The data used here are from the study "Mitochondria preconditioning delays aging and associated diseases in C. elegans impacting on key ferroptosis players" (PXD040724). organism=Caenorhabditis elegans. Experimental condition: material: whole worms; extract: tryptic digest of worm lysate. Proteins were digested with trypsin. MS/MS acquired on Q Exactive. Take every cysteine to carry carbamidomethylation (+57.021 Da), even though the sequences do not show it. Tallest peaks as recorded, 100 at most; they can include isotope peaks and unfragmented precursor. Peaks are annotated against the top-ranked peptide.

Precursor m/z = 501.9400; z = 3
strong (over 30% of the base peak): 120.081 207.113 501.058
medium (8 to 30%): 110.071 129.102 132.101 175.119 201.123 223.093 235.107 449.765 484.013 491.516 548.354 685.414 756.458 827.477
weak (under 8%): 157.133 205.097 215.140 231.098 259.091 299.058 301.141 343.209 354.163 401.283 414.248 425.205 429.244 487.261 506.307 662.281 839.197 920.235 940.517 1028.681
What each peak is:
y1 175.119
y3 401.283
y4 548.354
y5 685.414
y5++ 343.209
y6 756.458
y7 827.477
y7++ 414.248
y8++ 449.765
y9++ 506.307
b2 235.107
a2 207.113
EE-CO internal 231.098
EE internal 259.091
imm H 110.071
imm F 120.081
Match: SFEELAAAHFLIR
ID confidence: fairly high
Also possible: none
PTMs: none
Molecular formula: C70H106N18O19
Theoretical neutral mass: 1502.7882 Da
Precursor mass error: +6.6 ppm
Explained intensity: 60%
Bonds covered: 9 of 12
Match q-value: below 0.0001
Protein: DNA-directed RNA polymerase III subunit RPC3 (let-611, Q8IG67)
Precursor neutral mass: 1502.798 Da
Order not fixed by the main ion series: S1-F2